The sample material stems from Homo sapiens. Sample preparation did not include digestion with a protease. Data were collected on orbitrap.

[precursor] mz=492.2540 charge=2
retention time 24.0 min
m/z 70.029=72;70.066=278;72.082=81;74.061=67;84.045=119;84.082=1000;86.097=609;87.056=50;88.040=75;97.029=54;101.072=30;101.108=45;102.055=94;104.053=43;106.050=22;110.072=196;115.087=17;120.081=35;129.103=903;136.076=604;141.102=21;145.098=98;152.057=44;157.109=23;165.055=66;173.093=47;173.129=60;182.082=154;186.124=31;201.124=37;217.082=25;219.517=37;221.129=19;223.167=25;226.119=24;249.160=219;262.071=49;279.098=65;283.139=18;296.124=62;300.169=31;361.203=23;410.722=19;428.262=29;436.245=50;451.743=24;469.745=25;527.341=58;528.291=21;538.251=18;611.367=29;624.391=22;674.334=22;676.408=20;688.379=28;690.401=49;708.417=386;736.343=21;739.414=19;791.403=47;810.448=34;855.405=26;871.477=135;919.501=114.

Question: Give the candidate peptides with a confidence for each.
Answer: KGNKM[Oxidation]LNY, probability 99%

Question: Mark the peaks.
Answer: {"84.082": "Imm-K-NH3", "86.097": "Imm-L/I", "87.056": "Imm-N", "101.108": "a1", "104.053": "Imm-M", "136.076": "Imm-Y", "182.082": "y1", "186.124": "b2", "279.098": "y2-NH3", "283.139": "b3-NH3", "296.124": "y2", "300.169": "b3", "428.262": "b4", "688.379": "b6", "791.403": "y7-CH4SO", "855.405": "y7"}

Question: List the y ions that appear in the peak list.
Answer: y1, y2 and y7.